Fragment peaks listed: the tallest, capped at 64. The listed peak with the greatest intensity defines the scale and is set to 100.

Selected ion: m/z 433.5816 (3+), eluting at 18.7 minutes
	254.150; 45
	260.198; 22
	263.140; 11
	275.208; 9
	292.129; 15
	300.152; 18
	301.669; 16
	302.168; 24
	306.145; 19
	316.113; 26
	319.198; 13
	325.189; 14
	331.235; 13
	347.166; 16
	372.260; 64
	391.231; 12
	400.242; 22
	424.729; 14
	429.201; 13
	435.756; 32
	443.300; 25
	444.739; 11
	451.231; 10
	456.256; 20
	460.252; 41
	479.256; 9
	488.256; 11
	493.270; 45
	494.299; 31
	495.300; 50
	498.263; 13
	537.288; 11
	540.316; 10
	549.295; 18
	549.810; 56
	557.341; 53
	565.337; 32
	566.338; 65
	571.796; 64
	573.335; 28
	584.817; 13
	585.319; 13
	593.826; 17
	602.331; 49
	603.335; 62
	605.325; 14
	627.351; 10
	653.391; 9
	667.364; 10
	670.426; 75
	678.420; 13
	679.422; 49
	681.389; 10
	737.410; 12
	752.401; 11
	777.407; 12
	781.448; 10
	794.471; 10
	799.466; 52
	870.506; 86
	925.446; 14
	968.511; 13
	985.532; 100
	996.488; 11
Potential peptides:
- SIIDAELNAPKK: 99%
Modified residues: none
Calculated monoisotopic mass: 1297.7242 Da
Intensity explained: 41%
Bond coverage: 9 of 11
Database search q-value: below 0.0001
From protein: Lipoprotein (MXAN_4966, Q1D2K1)
Location: 350-361
Organism: Myxococcus xanthus
Measured neutral mass: 1297.723 Da
Order taken from the database: S1-I2
Assigned peaks: y2 = 275.21; internal DAE = 316.11; y3 = 372.26; y7-H2O²⁺ = 391.23; y7²⁺ = 400.24; internal IDAE = 429.20; y8²⁺ = 435.76; y4 = 443.30; y9²⁺ = 493.27; y5-NH3 = 540.32; y10²⁺ = 549.81; y5 = 557.34; y6 = 670.43; y7 = 799.47; y8 = 870.51; y9-NH3 = 968.51; y9 = 985.53
Likely interfering peptide: ANIAYALK, 2+, precursor 432.25. Ions: y2 = 260.20; y3 = 331.24; y4 = 494.30; y5 = 565.34; y6 = 678.42

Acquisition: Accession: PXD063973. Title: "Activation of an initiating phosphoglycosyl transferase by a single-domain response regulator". Origin (species): Myxococcus xanthus DK 1622. Conditions of this sample: strain: DK1622 background; material: cells. Protease used: trypsin. How were the spectra acquired? On Orbitrap Exploris 480, using HCD.